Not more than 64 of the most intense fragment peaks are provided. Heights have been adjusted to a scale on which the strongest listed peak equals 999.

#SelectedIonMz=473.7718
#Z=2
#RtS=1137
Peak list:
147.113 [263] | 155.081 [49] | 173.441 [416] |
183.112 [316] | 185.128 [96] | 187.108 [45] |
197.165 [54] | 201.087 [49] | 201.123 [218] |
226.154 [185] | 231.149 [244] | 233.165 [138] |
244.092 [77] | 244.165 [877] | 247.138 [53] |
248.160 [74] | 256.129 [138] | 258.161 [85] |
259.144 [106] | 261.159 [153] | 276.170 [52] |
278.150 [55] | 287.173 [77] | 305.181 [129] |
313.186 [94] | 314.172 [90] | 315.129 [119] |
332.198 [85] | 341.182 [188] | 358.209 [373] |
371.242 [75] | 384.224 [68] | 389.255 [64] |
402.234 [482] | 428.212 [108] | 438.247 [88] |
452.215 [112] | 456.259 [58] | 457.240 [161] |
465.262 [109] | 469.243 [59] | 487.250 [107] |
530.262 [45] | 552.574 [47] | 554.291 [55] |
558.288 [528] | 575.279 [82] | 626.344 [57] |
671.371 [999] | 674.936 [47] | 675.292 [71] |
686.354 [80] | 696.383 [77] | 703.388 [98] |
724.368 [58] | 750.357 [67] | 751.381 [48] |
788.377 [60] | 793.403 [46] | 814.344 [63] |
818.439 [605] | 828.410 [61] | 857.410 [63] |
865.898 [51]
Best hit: KFLAENPK
ID confidence: almost certain
PTMs: none
Calculated mass: 945.5284 Da
Precursor mass error: +0.7 ppm
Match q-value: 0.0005
Source protein: Fructose-1,6-bisphosphate aldolase (fba, Q188J1)
Taxon: Clostridioides difficile
Neutral mass: 945.529 Da
Stretches of unproven order: none
Fragment matches: 147.113: y(1), 185.128: internal-LA, 201.087: internal-AE, 226.154: y(2)-H2O, 233.165: internal-FL-CO, 244.092: internal-EN, 244.165: y(2), 258.161: b(2)-H2O, 259.144: b(2)-NH3, 261.159: internal-FL, 276.170: b(2), 314.172: internal-LAE, 315.129: internal-AEN, 332.198: internal-FLA, 341.182: y(3)-NH3, 358.209: y(3), 371.242: b(3)-H2O, 389.255: b(3), 428.212: internal-LAEN, 465.262: p-NH3++, 469.243: y(4)-H2O, 487.250: y(4), 558.288: y(5), 671.371: y(6), 686.354: b(6)-NH3, 818.439: y(7)

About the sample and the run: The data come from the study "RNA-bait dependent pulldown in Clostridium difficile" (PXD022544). The sample analysed here came from Clostridioides difficile 630. Experimental condition: strain: 630; material: cell lysate; extract: RNA-bait pull-down eluate (streptavidin beads). The proteins underwent trypsin digestion. Tandem mass spectra were obtained on Orbitrap Fusion by means of HCD fragmentation.